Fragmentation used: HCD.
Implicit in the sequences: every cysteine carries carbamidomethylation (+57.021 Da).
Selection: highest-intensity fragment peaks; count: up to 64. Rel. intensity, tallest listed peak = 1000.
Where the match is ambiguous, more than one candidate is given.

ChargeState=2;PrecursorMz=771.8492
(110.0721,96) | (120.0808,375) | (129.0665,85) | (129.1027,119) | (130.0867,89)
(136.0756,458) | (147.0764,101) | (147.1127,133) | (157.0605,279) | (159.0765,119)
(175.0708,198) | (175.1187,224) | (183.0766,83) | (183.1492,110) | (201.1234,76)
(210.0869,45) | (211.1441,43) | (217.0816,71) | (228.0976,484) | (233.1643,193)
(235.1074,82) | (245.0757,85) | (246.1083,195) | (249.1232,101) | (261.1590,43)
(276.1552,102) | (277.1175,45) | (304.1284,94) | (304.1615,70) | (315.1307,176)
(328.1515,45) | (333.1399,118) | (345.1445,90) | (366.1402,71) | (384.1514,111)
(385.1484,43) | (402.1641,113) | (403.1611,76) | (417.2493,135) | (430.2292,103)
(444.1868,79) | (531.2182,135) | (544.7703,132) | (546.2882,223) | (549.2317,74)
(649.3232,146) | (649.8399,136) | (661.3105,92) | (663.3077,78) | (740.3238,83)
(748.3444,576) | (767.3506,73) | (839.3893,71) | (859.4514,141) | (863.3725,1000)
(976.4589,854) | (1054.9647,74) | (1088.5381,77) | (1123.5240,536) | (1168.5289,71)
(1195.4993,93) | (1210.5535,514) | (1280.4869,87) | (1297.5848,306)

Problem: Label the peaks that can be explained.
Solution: 175.12 [y1] | 304.16 [y2] | 417.25 [y3] | 546.29 [y4] | 661.31 [y5] | 748.34 [y6] | 863.37 [y7] | 976.46 [y8] | 1123.52 [y9] | 1210.55 [y10] | 1297.58 [y11] | 175.07 [b2] | 246.11 [b3] | 333.14 [b4] | 157.06 [b2-H2O] | 228.10 [b3-H2O] | 315.13 [b4-H2O] | 402.16 [b5-H2O] | 549.23 [b6-H2O] | 147.08 [a2] | 159.08 [int SA] | 217.08 [int DE-CO] | 233.16 [int FL-CO] | 235.11 [int SF] | 245.08 [int DE] | 261.16 [int FL] | 120.08 [Imm-F]

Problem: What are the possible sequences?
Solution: SSASSFLDSDELER, probability 0.99

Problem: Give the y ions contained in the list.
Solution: y1, y2, y3, y4, y5, y6, y7, y8, y9, y10 and y11.

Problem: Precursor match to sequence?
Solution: We calculate m/z 771.8495, so the error is -0.5 ppm.

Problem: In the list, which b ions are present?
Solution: b2, b3 and b4.